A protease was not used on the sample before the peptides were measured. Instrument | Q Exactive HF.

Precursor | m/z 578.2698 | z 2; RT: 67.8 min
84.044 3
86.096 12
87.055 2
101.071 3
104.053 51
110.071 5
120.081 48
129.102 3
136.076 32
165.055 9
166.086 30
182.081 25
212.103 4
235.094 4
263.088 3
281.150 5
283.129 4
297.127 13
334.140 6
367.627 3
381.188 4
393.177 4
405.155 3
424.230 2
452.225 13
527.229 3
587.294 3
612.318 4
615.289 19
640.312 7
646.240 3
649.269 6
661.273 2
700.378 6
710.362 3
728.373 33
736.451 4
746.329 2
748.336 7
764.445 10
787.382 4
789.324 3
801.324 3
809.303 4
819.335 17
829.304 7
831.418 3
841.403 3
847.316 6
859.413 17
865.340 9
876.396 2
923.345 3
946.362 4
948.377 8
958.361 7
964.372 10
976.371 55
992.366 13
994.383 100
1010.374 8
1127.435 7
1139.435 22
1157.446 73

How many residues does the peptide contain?
10 amino acid residues.

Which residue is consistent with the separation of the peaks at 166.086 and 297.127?
The distance between the peaks is 131.041, which fits the residue mass of methionine (M), 131.040.

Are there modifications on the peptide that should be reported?
Nope.

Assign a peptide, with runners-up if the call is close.
TAAHAYIMMF (99%)

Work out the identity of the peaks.
166.086: y(1)
297.127: y(2)
381.188: b(4)
452.225: b(5)
615.289: b(6)
728.373: b(7)
859.413: b(8)
710.362: b(7)-H2O
841.403: b(8)-H2O
424.230: a(5)
587.294: a(6)
700.378: a(7)
831.418: a(8)
86.096: Imm-L/I
104.053: Imm-M
110.071: Imm-H
120.081: Imm-F
136.076: Imm-Y

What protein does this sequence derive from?
E3 ubiquitin-protein ligase HUWE1 (HUWE1, Q7Z6Z7, Homo sapiens), residues 897 to 906.